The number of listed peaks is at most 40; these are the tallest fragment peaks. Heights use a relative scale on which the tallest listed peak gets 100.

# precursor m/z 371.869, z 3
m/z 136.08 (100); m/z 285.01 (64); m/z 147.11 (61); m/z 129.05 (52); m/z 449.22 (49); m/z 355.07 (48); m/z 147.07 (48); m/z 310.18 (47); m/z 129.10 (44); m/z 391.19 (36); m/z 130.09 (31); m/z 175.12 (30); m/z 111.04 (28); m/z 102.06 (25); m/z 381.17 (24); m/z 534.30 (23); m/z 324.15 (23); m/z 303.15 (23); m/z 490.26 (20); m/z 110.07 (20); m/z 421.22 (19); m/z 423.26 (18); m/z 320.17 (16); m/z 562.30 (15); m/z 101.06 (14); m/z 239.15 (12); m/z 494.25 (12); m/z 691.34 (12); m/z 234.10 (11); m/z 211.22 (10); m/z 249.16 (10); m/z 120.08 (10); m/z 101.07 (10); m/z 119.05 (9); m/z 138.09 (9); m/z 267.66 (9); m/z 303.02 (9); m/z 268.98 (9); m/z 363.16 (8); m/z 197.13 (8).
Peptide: YRELELYK (99%)
Modifications: none
Molecular formula: C52H80N12O15
Calculated monoisotopic mass: 1112.5866 Da
Cleavages seen: 6 of 7
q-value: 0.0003
Protein's organism: Bacillus subtilis
Residues whose order the peaks leave open: Y1-R2
Fragment ions:
147.11: y1
310.18: y2
423.26: y3
320.17: b2
449.22: b3
562.30: b4
691.34: b5
129.10: y1-H2O
130.09: y1-NH3
534.30: y4-H2O
303.15: b2-NH3
421.22: a3
102.06: imm E
136.08: imm Y

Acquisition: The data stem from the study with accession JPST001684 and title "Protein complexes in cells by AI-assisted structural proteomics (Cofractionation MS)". The sample was prepared from Bacillus subtilis subsp. subtilis str. 168. The sample was digested using trypsin. The mass spectrometer was Q Exactive.